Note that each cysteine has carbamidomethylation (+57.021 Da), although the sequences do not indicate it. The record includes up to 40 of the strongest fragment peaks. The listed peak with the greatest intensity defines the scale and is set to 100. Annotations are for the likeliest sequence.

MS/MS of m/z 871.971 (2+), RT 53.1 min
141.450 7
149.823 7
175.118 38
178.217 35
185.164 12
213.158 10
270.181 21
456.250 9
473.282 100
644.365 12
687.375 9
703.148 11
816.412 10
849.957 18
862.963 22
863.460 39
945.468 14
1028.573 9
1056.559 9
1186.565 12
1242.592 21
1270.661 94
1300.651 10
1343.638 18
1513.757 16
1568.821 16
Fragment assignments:
mz,ion
175.12,y1
473.28,y4
687.38,y6
816.41,y7
945.47,y8
213.16,b2
270.18,b3
1056.56,b10
1270.66,b12
1568.82,b15
456.25,y4-NH3
1242.59,y11-NH3
1343.64,y12-NH3
1513.76,y14-NH3
185.16,a2
1028.57,a10
862.96,parent-H2O(2+)
863.46,parent-NH3(2+)
Putative peptide: LVGLTGTREEVDQVAR
Confidence in the match: probable
PTMs: none
Formula: C73H127N23O26
Intensity explained: 81%
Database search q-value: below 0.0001
Observed mass: 1741.927 Da

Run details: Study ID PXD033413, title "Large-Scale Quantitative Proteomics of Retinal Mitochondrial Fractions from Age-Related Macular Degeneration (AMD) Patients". Source species: Homo sapiens. Sample conditions: material: retinal pigment epithelium, organelle-enriched fraction; clinical group: no AMD (Minnesota Grading System stage 1). The peptides come from proteins digested with trypsin. Instrument = Orbitrap Fusion Lumos.